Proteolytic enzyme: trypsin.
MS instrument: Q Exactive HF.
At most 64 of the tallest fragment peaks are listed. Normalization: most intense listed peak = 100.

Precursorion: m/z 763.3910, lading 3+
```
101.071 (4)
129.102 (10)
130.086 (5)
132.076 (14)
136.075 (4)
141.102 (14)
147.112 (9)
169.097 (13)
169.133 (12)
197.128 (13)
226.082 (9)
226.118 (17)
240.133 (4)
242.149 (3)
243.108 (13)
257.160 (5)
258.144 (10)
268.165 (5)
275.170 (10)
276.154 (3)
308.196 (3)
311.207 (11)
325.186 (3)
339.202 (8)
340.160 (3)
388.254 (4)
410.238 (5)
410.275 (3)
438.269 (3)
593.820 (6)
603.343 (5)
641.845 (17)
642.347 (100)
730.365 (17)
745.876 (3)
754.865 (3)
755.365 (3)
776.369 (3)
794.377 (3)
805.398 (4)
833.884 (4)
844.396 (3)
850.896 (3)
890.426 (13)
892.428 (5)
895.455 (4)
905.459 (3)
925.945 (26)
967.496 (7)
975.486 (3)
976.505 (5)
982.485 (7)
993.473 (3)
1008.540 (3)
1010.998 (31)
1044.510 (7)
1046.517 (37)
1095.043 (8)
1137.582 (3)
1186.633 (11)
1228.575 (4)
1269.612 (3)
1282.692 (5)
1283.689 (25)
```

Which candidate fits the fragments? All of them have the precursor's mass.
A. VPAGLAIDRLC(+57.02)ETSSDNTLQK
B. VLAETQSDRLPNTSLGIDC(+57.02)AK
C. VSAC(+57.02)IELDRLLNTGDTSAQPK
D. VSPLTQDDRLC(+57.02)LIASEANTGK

Option A. Matched b and y fragment ions: 19 for A, 4 for B, 4 for C and 2 for D.

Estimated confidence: almost certain
Assigned peaks: 101.071 immonium Q, 129.102 y(1)-H2O, 130.086 y(1)-NH3, 147.112 y(1), 169.133 a(2), 197.128 b(2), 226.118 PAG internal, 242.149 AGL internal, 257.160 y(2)-H2O, 258.144 y(2)-NH3, 268.165 b(3), 275.170 y(2), 325.186 b(4), 339.202 PAGL internal, 388.254 y(3), 410.238 PAGLA internal, 410.275 a(5), 438.269 b(5), 603.343 y(5), 730.365 y(20)^3, 776.369 y(13)^2, 805.398 y(7), 833.884 y(14)^2, 890.426 y(15)^2, 892.428 y(8), 925.945 y(16)^2, 982.485 y(17)^2, 993.473 y(9), 1010.998 y(18)^2, 1046.517 y(19)^2, 1095.043 y(20)^2